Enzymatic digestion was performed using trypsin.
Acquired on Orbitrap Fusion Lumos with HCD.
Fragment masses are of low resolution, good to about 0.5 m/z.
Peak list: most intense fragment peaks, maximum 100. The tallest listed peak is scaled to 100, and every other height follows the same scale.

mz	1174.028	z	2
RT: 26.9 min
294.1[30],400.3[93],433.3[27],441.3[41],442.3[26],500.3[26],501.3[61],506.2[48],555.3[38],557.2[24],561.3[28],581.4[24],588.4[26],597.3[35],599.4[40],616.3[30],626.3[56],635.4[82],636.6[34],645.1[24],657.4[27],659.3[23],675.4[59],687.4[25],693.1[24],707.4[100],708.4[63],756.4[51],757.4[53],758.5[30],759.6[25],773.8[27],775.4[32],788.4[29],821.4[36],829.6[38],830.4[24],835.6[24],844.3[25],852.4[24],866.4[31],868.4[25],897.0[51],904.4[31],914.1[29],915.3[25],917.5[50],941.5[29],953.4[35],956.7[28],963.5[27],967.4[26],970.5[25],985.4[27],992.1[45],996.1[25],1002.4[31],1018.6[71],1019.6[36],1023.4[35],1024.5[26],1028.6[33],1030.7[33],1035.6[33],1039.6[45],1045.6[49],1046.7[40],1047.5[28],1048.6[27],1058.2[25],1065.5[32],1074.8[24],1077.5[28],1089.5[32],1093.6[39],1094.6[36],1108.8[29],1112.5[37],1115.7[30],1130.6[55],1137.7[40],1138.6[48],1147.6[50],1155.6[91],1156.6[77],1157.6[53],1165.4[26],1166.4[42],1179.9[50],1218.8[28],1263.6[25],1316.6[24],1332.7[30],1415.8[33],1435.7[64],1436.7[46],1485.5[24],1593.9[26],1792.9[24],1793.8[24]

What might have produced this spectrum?
NPVDEAQNM[Oxidation]NAETEINTQANK
Conf.: 0.99

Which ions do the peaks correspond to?
1018.6 = y9; 675.4 = y6; 626.3 = b6; 897.0 = y16(2+); 917.5 = y8; 1147.6 = y10; 555.3 = b5; 1019.6 = y9 13C; 294.1 = b3-NH3; 1332.7 = y12; 788.4 = y7 or y14-H2O(2+); 1218.8 = y11; 561.3 = y5; 657.4 = y6-H2O; 1593.9 = y14; 868.4 = b8; 1792.9 = y16; 1793.8 = y16 13C

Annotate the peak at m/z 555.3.
The ion at m/z 555.3 is b5, corresponding to the first 5 residues (NPVDE), charge 1+.

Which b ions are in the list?
b5, b6 and b8.